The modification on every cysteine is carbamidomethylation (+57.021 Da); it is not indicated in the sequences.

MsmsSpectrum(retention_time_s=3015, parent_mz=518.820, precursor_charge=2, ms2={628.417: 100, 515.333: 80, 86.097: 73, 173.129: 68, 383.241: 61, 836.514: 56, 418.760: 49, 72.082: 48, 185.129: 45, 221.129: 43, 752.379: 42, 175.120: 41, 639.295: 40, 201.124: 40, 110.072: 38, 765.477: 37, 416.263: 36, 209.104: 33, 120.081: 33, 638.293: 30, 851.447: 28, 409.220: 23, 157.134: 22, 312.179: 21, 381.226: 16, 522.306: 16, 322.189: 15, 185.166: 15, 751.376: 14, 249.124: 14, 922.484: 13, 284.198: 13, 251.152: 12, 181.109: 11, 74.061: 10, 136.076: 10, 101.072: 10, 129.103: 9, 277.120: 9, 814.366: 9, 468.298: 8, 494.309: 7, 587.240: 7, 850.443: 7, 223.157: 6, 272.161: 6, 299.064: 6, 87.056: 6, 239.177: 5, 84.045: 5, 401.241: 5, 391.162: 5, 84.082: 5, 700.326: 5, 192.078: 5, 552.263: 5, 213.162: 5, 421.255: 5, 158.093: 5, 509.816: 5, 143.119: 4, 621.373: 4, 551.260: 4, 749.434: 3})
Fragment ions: 175.120 = y1 +R, 416.263 = y4 +GAL, 515.333 = y5 +V, 628.417 = y6 +L, 765.477 = y7 +H, 383.241 = y7²⁺, 836.514 = y8 +A, 418.760 = y8²⁺, 468.298 = y9²⁺ +V, 201.124 = b2 +TV, 272.161 = b3 +A, 409.220 = b4 +H, 522.306 = b5 +L, 621.373 = b6 +V, 749.434 = b8 +GA, 158.093 = y1-NH3, 74.061 = a1, 173.129 = a2, 381.226 = a4, 494.309 = a5, 509.816 = parent-H2O²⁺, 157.134 = internal AL-CO, 181.109 = internal AH-CO, 185.129 = internal AL, 185.166 = internal LV-CO, 209.104 = internal AH, 213.162 = internal LV, 223.157 = internal HL-CO, 251.152 = internal HL, 322.189 = internal AHL, 421.255 = internal VAHL, 72.082 = V immonium, 86.097 = L/I immonium, 110.072 = H immonium
First choice: TVAHLVGALR (99%)
PTMs: none | Theoretical neutral mass: 1035.6189 Da | Matched intensity: 71% | Cleavage: one end was not made by the enzyme | Order taken from the database: G7-A8

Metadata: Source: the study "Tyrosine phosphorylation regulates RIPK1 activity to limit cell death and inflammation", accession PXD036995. The specimen is from Homo sapiens. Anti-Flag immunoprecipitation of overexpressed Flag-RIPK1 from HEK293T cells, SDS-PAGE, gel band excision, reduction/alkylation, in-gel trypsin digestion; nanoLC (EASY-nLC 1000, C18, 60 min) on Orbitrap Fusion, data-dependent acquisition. Recorded for this sample: strain: HEK293T; material: cells; genotype: overexpression of Flag-tagged human RIPK1; treatment: anti-Flag pull-down of Flag-RIPK1; extract: anti-Flag immunoprecipitate, in-gel tryptic digest. Proteolysis was carried out with trypsin. Instrument: Orbitrap Fusion (fragmentation by HCD).